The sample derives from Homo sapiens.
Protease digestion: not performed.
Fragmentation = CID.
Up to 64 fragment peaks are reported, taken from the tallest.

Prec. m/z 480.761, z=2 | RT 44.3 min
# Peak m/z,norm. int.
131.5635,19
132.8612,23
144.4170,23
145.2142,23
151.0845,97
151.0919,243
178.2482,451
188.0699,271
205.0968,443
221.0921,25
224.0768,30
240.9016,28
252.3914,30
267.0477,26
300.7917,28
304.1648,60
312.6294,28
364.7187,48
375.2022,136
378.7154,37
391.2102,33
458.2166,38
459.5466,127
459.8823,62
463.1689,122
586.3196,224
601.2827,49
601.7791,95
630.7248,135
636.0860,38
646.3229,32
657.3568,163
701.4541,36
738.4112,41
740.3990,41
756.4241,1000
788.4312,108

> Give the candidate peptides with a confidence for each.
{"ATKDAVAVW": 0.99}

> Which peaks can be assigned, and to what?
205.0968 -> y1 +W, 304.1648 -> y2 +V, 375.2022 -> y3 +A, 788.4312 -> y7, 586.3196 -> b6, 657.3568 -> b7 +A, 756.4241 -> b8 +V, 378.7154 -> b8²⁺, 738.4112 -> b8-H2O

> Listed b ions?
b6, b7 and b8.

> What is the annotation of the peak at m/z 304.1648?
The signal at m/z 304.1648 corresponds to y2, namely the last 2 residues (VW), charge 1+.